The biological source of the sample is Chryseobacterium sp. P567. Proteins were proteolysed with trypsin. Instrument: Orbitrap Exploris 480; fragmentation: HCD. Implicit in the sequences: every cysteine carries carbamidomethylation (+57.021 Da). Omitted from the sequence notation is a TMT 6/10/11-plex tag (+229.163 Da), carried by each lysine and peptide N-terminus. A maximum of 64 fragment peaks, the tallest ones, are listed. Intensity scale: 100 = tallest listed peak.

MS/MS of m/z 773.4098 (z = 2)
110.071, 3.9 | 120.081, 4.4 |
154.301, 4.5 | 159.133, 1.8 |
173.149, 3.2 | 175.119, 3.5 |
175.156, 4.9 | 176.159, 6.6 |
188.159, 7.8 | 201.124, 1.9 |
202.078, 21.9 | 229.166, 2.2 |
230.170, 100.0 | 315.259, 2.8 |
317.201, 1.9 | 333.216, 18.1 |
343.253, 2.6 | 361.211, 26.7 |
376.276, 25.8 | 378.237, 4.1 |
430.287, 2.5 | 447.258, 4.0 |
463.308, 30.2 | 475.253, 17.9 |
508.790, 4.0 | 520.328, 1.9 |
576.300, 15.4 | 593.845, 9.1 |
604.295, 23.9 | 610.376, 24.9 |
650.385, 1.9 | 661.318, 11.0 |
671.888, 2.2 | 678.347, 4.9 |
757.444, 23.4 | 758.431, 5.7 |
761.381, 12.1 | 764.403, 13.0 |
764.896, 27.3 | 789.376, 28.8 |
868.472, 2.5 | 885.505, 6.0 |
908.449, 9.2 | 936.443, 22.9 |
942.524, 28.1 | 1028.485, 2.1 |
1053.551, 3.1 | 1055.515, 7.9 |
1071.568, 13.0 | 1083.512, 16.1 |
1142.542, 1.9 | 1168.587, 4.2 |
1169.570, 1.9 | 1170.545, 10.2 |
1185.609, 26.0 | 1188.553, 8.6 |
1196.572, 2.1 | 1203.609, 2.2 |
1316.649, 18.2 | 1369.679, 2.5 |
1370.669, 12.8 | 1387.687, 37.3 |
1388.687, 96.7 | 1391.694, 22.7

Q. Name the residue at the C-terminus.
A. Lysine, symbol K.

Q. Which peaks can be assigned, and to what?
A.
* 376.276 = y1
* 463.308 = y2
* 610.376 = y3
* 757.444 = y4
* 885.505 = y5
* 942.524 = y6
* 1071.568 = y7
* 1185.609 = y8
* 361.211 = b1
* 475.253 = b2
* 604.295 = b3
* 661.318 = b4
* 789.376 = b5
* 936.443 = b6
* 1083.512 = b7
* 1170.545 = b8
* 868.472 = y5-NH3
* 1053.551 = y7-H2O
* 1168.587 = y8-NH3
* 333.216 = a1
* 447.258 = a2
* 576.300 = a3
* 761.381 = a5
* 908.449 = a6
* 1055.515 = a7
* 1142.542 = a8
* 764.403 = p-H2O(2+)
* 764.896 = p-NH3(2+)
* 120.081 = imm(F)
* 230.170 = tag ion

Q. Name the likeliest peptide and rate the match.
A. MNEGQFFSK
Confidence: secure, 99%

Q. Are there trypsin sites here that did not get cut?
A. No site was missed.

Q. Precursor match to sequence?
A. The computed m/z is 773.4104; the error is therefore -0.8 ppm.

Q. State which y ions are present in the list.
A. y1, y2, y3, y4, y5, y6, y7 and y8.